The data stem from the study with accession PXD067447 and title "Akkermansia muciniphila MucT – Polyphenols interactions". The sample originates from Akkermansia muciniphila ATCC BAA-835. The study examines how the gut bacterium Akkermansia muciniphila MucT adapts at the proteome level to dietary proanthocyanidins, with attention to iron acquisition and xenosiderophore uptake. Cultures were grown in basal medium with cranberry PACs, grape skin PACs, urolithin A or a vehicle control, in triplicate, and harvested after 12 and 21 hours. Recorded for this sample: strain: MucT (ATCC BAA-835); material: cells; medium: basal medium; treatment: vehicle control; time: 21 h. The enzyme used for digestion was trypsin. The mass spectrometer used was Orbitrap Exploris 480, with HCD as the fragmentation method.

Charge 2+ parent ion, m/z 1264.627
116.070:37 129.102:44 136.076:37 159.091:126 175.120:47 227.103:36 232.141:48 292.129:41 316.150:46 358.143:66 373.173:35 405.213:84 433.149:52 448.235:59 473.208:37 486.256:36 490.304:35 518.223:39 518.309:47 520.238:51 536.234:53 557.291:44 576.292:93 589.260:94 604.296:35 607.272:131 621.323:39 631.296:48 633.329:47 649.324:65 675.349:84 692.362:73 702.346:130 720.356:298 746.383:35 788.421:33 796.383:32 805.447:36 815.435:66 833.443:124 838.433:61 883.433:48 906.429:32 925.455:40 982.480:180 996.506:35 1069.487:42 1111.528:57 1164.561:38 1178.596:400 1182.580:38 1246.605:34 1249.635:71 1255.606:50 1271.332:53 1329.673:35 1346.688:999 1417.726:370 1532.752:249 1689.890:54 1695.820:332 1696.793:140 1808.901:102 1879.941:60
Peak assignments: y1 175.12; y3 448.24; y4 576.29; y6 838.43; y7 925.46; y8 982.48; y10 1178.60; y11 1249.64; y12 1346.69; y13 1417.73; y14 1532.75; y15 1695.82; y16 1808.90; y17 1879.94; y21^2 1164.56; b3 316.15; b5 486.26; b6 649.32; b7 720.36; b8 833.44; b9 996.51; b10 1111.53; b11 1182.58; y12-NH3 1329.67; b7-H2O 702.35; b8-H2O 815.44; a6 621.32; a7 692.36; a8 805.45; internal GYA 292.13; internal SDLG 373.17; internal LGYA 405.21; Imm-Y 136.08
Possible sequences: {"LSDLGYAIYDAPAPVGSYVQC(pam)VR": 0.75}
Measured neutral mass: 2527.239 Da